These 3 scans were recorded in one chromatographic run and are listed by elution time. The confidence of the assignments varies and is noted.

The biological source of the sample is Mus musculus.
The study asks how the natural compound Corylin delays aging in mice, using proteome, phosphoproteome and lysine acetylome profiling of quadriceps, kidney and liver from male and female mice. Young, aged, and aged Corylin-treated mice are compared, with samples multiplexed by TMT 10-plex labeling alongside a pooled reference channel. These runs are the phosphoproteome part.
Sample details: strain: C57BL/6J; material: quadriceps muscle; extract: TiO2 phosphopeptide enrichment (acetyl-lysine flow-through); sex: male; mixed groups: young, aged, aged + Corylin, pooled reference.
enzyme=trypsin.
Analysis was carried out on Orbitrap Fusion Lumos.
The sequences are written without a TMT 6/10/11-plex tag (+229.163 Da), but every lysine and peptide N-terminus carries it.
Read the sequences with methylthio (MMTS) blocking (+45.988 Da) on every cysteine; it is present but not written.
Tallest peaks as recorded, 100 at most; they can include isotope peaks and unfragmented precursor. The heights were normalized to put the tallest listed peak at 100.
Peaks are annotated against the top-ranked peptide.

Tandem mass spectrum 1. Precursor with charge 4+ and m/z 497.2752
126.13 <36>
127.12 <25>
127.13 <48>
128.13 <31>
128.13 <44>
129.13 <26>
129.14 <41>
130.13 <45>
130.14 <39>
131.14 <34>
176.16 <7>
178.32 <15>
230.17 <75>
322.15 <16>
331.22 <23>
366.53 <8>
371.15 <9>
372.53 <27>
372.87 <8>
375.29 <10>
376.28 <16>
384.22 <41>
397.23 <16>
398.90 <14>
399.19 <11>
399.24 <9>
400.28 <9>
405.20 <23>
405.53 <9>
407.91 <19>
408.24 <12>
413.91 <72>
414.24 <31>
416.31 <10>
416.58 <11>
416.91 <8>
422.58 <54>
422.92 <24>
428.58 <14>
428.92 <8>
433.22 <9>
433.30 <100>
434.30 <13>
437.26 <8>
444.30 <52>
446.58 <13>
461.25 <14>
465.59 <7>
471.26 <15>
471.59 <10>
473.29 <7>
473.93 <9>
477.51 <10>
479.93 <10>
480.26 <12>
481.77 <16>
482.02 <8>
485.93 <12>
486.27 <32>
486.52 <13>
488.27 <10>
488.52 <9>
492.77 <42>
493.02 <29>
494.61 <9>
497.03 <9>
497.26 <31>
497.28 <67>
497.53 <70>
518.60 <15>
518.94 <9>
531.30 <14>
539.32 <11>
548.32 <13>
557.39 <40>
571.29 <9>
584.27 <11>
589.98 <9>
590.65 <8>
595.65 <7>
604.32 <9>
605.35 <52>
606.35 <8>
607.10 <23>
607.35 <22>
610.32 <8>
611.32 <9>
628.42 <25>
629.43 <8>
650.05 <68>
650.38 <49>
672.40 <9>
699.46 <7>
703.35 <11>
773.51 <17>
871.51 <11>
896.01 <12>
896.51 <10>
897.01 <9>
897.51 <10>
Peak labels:
126.13 → tag reporter
127.12 → tag reporter
127.13 → tag reporter
128.13 → tag reporter
128.13 → tag reporter
129.13 → tag reporter
129.14 → tag reporter
130.13 → tag reporter
130.14 → tag reporter
131.14 → tag reporter
230.17 → tag ion
331.22 → b1
376.28 → y1
416.31 → a2
433.30 → y2
434.30 → y2 isotope
444.30 → b2
492.77 → prec-H2O++++
493.02 → prec-NH3++++
497.28 → prec++++
497.53 → prec++++ isotope
531.30 → y3-NH3
539.32 → y6++
548.32 → y3
557.39 → b3
605.35 → y4
606.35 → y4 isotope
628.42 → b4
629.43 → b4 isotope
699.46 → b5
703.35 → y5-NH3
Match: TLLAAGDKDGDGK + a calcium ion in place of two protons (+37.947 Da) (site open) [highly likely, 90%]
Protein match: Parvalbumin alpha (Pvalb, P32848) | Measured neutral mass: 1985.072 Da

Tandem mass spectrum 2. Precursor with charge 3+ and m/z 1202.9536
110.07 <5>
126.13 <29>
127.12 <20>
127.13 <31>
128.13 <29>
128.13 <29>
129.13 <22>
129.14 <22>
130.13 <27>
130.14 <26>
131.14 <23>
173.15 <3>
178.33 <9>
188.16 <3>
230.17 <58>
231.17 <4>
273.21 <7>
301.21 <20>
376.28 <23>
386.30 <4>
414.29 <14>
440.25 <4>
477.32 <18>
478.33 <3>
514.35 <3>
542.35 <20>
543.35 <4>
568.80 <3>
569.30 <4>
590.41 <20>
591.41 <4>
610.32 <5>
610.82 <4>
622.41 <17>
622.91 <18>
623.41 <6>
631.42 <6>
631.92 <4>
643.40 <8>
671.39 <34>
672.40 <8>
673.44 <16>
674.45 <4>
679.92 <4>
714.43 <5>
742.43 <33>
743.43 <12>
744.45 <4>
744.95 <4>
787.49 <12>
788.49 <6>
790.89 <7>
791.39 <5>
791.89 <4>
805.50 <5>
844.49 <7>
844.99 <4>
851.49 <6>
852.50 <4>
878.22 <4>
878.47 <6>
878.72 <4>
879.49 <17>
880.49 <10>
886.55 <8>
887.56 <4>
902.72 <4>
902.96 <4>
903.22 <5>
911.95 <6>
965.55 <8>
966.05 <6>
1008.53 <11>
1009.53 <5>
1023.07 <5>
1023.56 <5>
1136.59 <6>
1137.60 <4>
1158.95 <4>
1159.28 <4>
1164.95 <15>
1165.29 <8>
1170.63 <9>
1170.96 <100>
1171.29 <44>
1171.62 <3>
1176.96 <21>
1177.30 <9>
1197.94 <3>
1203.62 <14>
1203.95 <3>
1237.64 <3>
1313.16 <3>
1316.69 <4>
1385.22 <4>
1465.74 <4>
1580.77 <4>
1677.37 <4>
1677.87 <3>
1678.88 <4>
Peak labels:
110.07 → imm(H)
126.13 → tag reporter
127.12 → tag reporter
127.13 → tag reporter
128.13 → tag reporter
128.13 → tag reporter
129.13 → tag reporter
129.14 → tag reporter
130.13 → tag reporter
130.14 → tag reporter
131.14 → tag reporter
230.17 → tag ion
231.17 → tag ion isotope
273.21 → a1
301.21 → b1
376.28 → y1
386.30 → a2
414.29 → b2
440.25 → b6++
477.32 → y2
478.33 → y2 isotope
514.35 → a3
542.35 → b3
543.35 → b3 isotope
590.41 → y3
591.41 → y3 isotope
610.32 → b9-NH3++
610.82 → b9-NH3++ isotope
622.41 → y7-H3PO4++
622.91 → y7-H3PO4++ isotope
623.41 → y7-H3PO4++ 2nd isotope
643.40 → a4
671.39 → b4
672.40 → b4 isotope
673.44 → y4-H3PO4
674.45 → y4-H3PO4 isotope
679.92 → y8-H3PO4++
714.43 → a5
742.43 → b5
743.43 → b5 isotope
744.45 → y9-H3PO4++
744.95 → y9-H3PO4++ isotope
787.49 → y5-H3PO4
788.49 → y5-H3PO4 isotope
844.49 → y11-H3PO4++
844.99 → y11-H3PO4++ isotope
851.49 → a6
852.50 → a6 isotope
879.49 → b6
880.49 → b6 isotope
886.55 → y6-H3PO4
887.56 → y6-H3PO4 isotope
Match: ALQEAHQQTLDDLQAEEDKVNT[Phospho]LTK with an M+1 precursor [almost certain, 98%]
Modified residues: phosphorylation on T22 | Chemical formula: C143[13C]12H257N37[15N]3O55P | Theoretical neutral mass: 3604.8594 Da | Measured neutral mass: 3605.839 Da (M+1 peak) | Residues whose order the peaks leave open: Q7-T22

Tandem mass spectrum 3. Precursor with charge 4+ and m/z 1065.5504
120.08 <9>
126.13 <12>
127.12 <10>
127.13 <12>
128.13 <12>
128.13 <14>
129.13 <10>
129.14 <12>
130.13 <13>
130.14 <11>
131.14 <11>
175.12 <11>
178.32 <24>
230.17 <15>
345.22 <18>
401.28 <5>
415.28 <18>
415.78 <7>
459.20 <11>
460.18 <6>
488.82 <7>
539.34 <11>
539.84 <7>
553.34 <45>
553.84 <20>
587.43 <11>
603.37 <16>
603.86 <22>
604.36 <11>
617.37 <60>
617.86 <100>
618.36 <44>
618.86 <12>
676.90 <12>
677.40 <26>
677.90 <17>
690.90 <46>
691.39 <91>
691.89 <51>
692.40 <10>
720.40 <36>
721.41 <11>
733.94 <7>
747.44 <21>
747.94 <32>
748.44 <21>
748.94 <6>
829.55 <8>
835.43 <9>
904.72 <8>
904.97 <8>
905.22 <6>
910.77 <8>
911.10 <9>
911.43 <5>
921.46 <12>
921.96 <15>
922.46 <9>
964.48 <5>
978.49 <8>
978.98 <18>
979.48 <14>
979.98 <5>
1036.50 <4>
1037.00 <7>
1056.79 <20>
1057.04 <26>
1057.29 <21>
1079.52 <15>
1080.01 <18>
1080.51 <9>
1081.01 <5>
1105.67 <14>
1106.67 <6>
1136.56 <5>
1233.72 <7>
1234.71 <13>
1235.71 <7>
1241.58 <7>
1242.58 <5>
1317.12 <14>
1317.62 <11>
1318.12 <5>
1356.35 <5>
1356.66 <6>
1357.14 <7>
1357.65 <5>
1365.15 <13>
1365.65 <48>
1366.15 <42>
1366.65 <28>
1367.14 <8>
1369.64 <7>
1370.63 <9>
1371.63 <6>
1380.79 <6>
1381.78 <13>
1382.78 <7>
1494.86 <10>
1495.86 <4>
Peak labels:
120.08 → imm(F)
126.13 → tag reporter
127.12 → tag reporter
127.13 → tag reporter
128.13 → tag reporter
128.13 → tag reporter
129.13 → tag reporter
129.14 → tag reporter
130.13 → tag reporter
130.14 → tag reporter
131.14 → tag reporter
175.12 → y1
230.17 → tag ion
415.28 → b3++
415.78 → b3++ isotope
488.82 → b4++
553.34 → b5++
553.84 → b5++ isotope
587.43 → b1
829.55 → b3
1105.67 → b5
1106.67 → b5 isotope
Match: KEIFELMQT[Phospho]DLEMVTEDLAQKVNRPY[Phospho]LR with an M+2 precursor [less likely, 35%]; or KEIFELMQTDLEMVT[Phospho]EDLAQKVNRPY[Phospho]LR with an M+2 precursor [less likely, 15%]; or KEIFELMQT[Phospho]DLEMVT[Phospho]EDLAQKVNRPYLR with an M+2 precursor [less likely, 10%]
These differ only in where the modification sits.
Measured neutral mass: 4258.172 Da (M+2 peak)